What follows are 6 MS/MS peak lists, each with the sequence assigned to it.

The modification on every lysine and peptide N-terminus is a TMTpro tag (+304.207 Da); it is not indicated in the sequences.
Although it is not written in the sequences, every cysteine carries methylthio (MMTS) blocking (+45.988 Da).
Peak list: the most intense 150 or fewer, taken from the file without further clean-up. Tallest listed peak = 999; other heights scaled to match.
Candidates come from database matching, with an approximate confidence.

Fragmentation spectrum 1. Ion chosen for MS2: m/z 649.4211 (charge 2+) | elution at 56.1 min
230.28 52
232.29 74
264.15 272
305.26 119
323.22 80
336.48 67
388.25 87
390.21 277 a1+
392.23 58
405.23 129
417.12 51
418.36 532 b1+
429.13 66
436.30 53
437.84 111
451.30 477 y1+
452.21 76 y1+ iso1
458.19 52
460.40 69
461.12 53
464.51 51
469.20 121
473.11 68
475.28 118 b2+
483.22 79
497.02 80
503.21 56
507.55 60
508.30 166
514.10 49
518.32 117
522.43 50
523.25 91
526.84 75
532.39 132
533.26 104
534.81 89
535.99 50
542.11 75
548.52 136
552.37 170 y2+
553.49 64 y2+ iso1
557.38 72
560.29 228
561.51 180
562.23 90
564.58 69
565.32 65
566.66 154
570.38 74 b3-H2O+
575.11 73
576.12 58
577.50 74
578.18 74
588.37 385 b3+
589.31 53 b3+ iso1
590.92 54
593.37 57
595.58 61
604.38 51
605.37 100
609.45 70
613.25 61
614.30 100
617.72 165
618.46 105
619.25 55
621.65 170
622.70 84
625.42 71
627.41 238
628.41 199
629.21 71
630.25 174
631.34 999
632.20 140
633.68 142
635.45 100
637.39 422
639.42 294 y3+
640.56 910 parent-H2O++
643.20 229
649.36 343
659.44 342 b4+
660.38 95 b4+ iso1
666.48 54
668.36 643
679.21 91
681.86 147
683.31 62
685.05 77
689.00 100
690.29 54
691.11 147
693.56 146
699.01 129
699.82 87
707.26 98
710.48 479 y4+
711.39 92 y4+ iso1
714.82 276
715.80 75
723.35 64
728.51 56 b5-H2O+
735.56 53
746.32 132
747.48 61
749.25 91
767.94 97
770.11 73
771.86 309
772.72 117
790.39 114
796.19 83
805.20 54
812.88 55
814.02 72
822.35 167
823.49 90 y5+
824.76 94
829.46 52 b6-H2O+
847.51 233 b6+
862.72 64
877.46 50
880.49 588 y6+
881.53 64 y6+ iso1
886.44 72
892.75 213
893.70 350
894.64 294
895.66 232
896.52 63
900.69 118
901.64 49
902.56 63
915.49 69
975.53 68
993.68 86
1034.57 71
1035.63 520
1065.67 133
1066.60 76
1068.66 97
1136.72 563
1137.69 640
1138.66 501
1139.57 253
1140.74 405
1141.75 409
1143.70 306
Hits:
* LGLASTK (confidence 0.99)
PTMs: only the fixed ones | Chemical formula: C46[13C]14H106N10[15N]4O16

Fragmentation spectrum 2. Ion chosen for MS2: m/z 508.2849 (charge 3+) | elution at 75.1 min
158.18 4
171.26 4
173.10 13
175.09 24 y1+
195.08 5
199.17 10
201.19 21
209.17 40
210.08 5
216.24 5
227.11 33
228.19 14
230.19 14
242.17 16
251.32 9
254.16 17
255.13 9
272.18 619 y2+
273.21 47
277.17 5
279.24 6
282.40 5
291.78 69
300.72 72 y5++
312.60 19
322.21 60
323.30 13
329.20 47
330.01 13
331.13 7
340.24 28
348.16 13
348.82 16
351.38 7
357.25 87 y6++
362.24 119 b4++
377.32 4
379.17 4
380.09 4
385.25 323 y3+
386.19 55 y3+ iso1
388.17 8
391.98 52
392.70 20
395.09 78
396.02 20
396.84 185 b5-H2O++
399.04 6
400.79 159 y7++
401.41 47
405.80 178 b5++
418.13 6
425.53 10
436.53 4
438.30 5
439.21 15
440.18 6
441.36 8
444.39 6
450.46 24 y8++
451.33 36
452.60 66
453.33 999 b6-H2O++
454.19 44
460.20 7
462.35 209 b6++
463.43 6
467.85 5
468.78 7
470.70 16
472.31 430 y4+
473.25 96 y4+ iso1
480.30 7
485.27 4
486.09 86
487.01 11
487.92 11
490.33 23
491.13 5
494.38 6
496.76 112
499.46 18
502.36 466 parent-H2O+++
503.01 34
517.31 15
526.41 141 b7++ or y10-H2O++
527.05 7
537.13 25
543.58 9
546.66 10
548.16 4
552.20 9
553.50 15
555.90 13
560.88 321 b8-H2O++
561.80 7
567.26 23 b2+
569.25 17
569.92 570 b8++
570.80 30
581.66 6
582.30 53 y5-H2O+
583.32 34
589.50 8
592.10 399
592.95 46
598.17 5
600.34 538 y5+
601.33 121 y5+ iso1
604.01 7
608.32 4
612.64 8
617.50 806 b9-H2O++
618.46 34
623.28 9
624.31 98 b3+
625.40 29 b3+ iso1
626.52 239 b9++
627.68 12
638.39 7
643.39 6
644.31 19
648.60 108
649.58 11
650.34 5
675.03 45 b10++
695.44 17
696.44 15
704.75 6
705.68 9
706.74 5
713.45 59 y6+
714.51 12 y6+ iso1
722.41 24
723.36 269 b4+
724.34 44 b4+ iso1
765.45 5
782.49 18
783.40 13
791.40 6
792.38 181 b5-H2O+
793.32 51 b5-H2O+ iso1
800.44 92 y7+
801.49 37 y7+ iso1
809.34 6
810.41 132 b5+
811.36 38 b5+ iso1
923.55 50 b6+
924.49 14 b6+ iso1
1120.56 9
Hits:
* CIGVSLQSLPR (confidence 0.99)
PTMs: only the fixed ones | Chemical formula: C59[13C]7H116N16[15N]2O18S2

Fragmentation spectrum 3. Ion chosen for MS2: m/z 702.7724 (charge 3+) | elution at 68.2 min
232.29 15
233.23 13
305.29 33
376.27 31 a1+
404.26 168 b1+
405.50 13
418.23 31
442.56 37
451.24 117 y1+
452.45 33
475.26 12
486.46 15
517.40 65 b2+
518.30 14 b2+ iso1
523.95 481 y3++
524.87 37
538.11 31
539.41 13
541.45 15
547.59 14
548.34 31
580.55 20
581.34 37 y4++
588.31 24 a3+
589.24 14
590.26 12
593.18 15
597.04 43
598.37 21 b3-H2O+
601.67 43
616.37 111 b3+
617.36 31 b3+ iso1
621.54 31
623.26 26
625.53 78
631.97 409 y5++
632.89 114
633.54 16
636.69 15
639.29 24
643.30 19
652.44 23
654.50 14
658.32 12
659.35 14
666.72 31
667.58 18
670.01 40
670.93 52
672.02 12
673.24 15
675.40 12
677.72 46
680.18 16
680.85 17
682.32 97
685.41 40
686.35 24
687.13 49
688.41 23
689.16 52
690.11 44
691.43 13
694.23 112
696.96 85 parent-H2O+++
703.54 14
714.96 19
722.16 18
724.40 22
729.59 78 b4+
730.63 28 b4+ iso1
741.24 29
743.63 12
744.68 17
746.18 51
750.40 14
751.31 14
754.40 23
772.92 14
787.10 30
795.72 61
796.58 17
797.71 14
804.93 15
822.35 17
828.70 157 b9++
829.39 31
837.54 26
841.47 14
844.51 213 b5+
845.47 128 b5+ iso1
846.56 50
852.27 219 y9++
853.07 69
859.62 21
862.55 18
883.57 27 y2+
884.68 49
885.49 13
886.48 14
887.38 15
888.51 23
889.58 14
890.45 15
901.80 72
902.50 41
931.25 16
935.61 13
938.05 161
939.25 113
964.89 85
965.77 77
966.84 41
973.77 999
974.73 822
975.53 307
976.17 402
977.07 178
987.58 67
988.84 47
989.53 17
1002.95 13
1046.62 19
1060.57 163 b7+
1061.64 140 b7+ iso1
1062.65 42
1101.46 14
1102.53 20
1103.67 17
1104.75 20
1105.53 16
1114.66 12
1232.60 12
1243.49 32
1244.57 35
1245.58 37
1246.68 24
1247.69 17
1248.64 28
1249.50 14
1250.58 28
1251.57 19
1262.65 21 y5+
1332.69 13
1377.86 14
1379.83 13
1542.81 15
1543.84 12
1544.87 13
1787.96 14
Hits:
* VLVLDTDYKK (confidence 0.99)
PTMs: only the fixed ones | Chemical formula: C79[13C]21H167N15[15N]6O26

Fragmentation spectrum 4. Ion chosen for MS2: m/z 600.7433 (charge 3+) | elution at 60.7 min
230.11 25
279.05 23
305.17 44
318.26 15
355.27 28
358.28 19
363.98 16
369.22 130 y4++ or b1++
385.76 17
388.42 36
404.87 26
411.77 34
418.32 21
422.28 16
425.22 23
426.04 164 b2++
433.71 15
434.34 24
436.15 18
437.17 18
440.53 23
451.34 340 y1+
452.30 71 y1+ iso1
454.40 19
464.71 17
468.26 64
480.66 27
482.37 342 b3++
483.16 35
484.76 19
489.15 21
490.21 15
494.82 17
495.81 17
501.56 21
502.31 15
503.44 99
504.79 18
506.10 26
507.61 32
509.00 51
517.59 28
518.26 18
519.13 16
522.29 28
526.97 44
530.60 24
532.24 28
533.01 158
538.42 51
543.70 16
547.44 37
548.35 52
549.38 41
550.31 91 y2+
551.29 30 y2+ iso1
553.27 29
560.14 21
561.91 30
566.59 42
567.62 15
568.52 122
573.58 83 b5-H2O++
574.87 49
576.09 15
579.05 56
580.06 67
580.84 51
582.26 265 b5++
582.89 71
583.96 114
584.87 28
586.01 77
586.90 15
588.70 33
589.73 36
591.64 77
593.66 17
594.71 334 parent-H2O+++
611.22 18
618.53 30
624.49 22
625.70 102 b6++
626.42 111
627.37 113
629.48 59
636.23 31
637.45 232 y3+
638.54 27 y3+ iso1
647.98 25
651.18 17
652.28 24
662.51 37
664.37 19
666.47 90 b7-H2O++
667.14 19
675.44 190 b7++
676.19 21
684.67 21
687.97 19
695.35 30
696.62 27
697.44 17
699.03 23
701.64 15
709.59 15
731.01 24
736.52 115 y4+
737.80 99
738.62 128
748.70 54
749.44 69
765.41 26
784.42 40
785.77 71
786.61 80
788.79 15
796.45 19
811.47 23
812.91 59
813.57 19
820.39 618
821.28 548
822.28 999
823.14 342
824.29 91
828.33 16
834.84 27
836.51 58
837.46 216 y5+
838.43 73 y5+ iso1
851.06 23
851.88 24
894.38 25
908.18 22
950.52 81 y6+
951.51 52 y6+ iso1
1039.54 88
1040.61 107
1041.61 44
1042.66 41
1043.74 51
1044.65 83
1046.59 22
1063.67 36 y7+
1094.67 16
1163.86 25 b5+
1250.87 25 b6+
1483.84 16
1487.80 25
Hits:
* KIITVSVK (confidence 0.99)
PTMs: only the fixed ones | Chemical formula: C65[13C]21H153N13[15N]6O20

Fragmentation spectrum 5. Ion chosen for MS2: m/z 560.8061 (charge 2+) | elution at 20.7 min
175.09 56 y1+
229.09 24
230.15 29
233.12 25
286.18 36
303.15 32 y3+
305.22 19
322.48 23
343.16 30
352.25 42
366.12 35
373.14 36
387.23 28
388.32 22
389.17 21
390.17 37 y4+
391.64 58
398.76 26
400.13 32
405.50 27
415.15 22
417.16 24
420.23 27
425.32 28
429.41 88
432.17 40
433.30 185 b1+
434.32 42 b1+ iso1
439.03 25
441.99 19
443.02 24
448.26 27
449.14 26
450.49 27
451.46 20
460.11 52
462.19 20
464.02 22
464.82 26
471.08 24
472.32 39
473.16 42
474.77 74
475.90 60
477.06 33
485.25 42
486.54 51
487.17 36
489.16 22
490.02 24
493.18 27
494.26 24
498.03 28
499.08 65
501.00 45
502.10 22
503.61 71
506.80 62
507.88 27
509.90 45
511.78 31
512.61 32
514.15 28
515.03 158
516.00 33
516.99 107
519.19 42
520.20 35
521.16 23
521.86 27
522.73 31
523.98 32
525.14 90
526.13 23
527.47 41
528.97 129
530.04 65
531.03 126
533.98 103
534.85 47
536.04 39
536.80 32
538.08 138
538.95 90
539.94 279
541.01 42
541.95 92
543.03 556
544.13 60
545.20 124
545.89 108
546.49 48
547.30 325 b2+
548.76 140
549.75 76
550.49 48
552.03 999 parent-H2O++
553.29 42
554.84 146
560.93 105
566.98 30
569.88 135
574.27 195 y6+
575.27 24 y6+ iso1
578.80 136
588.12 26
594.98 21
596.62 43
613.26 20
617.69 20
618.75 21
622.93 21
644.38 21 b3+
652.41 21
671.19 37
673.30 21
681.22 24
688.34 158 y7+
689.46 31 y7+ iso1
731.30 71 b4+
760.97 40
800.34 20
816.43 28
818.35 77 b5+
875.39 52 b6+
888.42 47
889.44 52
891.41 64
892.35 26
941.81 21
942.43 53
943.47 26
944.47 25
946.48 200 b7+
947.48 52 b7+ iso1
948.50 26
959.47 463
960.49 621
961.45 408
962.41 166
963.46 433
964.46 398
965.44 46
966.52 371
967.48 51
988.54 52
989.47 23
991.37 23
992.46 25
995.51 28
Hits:
* QNPSSGAR (confidence 0.99)
PTMs: only the fixed ones | Chemical formula: C39[13C]7H78N14[15N]2O16

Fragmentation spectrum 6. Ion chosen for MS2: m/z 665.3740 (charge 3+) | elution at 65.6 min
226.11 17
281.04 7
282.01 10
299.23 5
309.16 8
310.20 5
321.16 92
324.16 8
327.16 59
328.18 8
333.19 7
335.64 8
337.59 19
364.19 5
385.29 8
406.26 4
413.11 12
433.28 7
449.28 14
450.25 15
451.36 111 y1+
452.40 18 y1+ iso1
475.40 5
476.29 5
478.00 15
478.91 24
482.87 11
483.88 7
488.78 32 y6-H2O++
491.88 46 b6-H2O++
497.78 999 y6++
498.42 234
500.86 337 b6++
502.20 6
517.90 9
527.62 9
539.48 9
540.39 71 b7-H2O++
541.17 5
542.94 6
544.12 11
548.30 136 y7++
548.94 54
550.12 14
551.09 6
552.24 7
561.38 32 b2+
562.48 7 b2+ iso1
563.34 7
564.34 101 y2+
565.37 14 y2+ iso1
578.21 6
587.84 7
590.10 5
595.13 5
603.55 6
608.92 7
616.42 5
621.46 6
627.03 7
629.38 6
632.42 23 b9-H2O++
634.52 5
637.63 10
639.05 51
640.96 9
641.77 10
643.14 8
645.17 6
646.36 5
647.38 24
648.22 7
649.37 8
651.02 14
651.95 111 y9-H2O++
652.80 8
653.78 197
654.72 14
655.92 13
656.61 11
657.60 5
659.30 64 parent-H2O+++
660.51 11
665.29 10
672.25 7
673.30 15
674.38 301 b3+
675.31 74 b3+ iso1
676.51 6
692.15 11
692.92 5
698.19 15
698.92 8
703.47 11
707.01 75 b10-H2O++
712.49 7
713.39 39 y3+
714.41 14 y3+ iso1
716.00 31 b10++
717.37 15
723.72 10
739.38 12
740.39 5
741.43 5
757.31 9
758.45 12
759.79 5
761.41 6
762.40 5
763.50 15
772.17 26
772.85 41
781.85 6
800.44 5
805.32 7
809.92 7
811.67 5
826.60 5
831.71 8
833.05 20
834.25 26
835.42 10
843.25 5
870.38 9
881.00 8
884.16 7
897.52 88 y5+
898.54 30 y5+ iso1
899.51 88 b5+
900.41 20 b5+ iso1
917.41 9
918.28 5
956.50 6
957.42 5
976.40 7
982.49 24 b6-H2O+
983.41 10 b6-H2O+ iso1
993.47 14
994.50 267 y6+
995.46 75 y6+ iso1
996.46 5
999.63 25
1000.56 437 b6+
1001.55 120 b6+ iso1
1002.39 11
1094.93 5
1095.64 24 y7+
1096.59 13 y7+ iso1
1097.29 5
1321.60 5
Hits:
* QQLPQTPPSCLK (confidence 0.99)
PTMs: only the fixed ones | Chemical formula: C75[13C]14H150N18[15N]4O24S2

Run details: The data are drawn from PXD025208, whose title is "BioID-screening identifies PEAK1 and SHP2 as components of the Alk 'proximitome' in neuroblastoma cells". Source species: Homo sapiens. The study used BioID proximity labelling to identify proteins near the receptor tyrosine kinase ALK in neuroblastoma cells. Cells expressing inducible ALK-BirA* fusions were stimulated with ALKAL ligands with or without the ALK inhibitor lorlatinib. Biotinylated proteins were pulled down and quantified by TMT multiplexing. Recorded for this sample: strain: neuroblastoma cell line expressing inducible ALK-BirA*; material: cells; extract: streptavidin pull-down of biotinylated proteins. The peptides come from proteins digested with trypsin. Run on Orbitrap Fusion Lumos, fragmented with CID. Expect fragment mass errors of up to 0.5 m/z.